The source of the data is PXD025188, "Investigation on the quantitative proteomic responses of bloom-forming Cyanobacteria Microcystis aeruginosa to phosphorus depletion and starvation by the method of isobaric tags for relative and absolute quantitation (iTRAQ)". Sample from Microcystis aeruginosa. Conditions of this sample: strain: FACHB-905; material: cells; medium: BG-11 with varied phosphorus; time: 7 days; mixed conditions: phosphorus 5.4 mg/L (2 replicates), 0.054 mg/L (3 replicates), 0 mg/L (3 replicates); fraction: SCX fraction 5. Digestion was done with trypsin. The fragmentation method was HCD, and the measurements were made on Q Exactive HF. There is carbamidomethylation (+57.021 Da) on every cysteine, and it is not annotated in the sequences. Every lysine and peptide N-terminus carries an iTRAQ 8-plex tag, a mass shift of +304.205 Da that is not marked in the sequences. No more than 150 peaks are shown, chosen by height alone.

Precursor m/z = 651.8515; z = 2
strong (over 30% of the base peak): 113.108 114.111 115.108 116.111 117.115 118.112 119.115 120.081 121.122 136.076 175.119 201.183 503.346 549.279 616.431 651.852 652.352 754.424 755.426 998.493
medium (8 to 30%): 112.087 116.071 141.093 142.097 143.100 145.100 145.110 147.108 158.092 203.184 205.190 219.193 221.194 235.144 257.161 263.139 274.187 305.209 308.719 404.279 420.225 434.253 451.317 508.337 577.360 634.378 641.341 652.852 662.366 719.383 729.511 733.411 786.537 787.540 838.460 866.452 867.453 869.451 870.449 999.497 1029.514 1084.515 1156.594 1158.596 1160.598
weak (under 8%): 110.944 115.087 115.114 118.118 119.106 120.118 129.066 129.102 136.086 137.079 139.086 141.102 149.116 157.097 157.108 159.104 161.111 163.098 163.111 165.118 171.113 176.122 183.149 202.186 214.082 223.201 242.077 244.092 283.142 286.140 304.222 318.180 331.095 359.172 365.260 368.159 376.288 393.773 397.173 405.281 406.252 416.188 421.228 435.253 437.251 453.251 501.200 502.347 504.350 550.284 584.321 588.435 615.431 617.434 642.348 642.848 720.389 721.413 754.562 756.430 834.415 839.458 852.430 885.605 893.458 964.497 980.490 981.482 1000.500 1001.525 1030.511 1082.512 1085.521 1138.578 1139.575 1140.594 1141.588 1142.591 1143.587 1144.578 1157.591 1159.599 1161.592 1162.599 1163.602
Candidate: EDLGFYVR 99%
Calculated mass: 1301.6923 Da | Share of listed intensity explained: 61% | Cleavages seen: 7 of 7 | Organism: Microcystis aeruginosa | Precursor neutral mass: 1301.688 Da
Matched peaks:
imm R-17 112.087
tag reporter 113.108
tag reporter 114.111
tag reporter 115.108
tag reporter 115.114
tag reporter 116.111
tag reporter 117.115
tag reporter 118.112
tag reporter 118.118
tag reporter 119.106
tag reporter 119.115
tag reporter 120.118
tag reporter 121.122
imm Y 136.076
imm Y M+1 137.079
y1-18 157.108
y1-17 158.092
y1 175.119
y1 M+1 176.122
y2-17 257.161
y2 274.187
int(DLG) 286.140
int(LGF) 318.180
int(GFY) 368.159
y3-17 420.225
y3-17 M+1 421.228
b1 434.253
b1 M+1 435.253
y3 437.251
b2 549.279
b2 M+1 550.284
y4 584.321
a3 634.378
y5 641.341
y5 M+1 642.348
p(2+) 651.852
p(2+) M+1 652.352
p(2+) M+2 652.852
b3 662.366
b4 719.383
b4 M+1 720.389
y6 754.424
y6 M+1 755.426
y6 M+2 756.430
a5 838.460
a5 M+1 839.458
y7-17 852.430
b5 866.452
b5 M+1 867.453
y7 869.451
y7 M+1 870.449
a6 1001.525
b6 1029.514
b6 M+1 1030.511